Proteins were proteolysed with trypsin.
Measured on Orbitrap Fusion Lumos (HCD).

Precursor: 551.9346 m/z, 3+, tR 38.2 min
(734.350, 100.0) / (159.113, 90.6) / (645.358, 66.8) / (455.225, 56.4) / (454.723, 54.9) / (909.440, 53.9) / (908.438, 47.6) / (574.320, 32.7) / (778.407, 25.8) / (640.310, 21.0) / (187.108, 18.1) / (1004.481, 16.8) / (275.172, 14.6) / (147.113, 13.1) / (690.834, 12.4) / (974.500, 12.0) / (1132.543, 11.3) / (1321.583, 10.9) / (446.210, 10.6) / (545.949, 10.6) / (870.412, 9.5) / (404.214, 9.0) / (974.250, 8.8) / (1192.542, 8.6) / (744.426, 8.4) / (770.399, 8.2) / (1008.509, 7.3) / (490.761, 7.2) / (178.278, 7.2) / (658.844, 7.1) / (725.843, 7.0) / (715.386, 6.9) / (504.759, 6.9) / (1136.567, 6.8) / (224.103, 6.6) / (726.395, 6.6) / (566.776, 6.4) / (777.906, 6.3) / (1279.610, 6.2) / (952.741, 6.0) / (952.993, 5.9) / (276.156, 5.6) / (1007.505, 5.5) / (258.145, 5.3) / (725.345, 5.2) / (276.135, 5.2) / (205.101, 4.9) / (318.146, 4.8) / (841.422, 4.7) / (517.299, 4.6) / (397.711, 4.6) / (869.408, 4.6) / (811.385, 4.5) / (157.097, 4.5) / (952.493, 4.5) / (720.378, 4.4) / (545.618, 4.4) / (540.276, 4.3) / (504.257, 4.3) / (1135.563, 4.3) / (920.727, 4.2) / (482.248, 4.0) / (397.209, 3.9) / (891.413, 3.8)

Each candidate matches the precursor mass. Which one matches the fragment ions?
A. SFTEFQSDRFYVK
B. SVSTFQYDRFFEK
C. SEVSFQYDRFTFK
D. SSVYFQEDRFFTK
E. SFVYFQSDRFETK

Choose B, SVSTFQYDRFFEK. The b and y ions that match come to 1 for A, 12 for B, 1 for C, 2 for D and 1 for E.

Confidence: confident
Ion assignments: [(734.350, "y11(2+)"), (159.113, "a2"), (640.310, "y9(2+)"), (187.108, "b2"), (1004.481, "y7"), (147.113, "y1"), (690.834, "y10(2+)"), (1132.543, "y8"), (725.843, "y11-NH3(2+)"), (726.395, "y5"), (566.776, "y8(2+)"), (1279.610, "y9"), (276.156, "y2"), (258.145, "y2-H2O"), (725.345, "y11-H2O(2+)"), (841.422, "y6")]